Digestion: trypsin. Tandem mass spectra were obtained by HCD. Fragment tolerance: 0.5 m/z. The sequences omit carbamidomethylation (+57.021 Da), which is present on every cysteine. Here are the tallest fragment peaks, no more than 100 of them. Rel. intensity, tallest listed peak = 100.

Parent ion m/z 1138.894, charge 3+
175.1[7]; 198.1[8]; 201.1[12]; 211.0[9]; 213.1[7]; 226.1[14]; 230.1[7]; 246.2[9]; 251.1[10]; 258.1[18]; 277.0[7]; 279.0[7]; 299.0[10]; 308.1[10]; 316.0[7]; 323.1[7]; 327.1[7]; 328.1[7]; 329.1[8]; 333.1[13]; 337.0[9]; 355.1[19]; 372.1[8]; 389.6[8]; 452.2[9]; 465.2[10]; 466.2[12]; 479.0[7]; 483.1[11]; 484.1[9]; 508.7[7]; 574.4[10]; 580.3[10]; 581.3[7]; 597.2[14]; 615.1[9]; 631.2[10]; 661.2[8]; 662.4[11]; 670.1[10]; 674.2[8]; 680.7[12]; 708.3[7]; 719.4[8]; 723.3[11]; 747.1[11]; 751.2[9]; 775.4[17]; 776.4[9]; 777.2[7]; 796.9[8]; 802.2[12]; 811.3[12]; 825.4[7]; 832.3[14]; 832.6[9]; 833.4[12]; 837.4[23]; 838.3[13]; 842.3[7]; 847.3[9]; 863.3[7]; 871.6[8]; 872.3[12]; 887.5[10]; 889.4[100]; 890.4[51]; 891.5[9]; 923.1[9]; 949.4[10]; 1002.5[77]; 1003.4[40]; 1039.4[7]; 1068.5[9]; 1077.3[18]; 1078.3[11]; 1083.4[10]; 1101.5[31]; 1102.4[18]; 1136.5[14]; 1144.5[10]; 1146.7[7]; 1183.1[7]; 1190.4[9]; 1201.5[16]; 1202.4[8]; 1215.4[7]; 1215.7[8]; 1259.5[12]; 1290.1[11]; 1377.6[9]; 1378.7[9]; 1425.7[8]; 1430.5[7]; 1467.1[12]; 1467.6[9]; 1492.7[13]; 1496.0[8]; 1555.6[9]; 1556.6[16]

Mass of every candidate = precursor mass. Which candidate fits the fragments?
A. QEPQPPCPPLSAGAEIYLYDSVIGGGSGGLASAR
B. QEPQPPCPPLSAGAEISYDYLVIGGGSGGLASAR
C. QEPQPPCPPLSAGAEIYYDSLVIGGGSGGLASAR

The peptide is QEPQPPCPPLSAGAEISYDYLVIGGGSGGLASAR (B). Looking at matched b and y ions, we get 22 for A, 25 for B and 22 for C.

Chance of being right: 0.99
Interpreted peaks: 175.1 = y1+ | 230.1 = a2+ | 246.2 = y2+ | 258.1 = b2+ | 327.1 = a3+ | 333.1 = y3+ | 337.0 = b3-H2O+ | 355.1 = b3+ | 465.2 = b4-H2O+ | 483.1 = b4+ | 574.4 = y6+ | 580.3 = b5+ | 631.2 = y7+ | 775.4 = y9+ | 776.4 = y9+ iso1 | 832.3 = y10+ | 837.4 = b7+ | 838.3 = b7+ iso1 | 889.4 = y11+ | 890.4 = y11+ iso1 | 1002.5 = y12+ | 1003.4 = y12+ iso1 | 1101.5 = y13+ | 1102.4 = y13+ iso1 | 1136.5 = y24++ | 1144.5 = b10+ | 1290.1 = y27++ | 1377.6 = y15+ | 1430.5 = b14+ | 1492.7 = y16+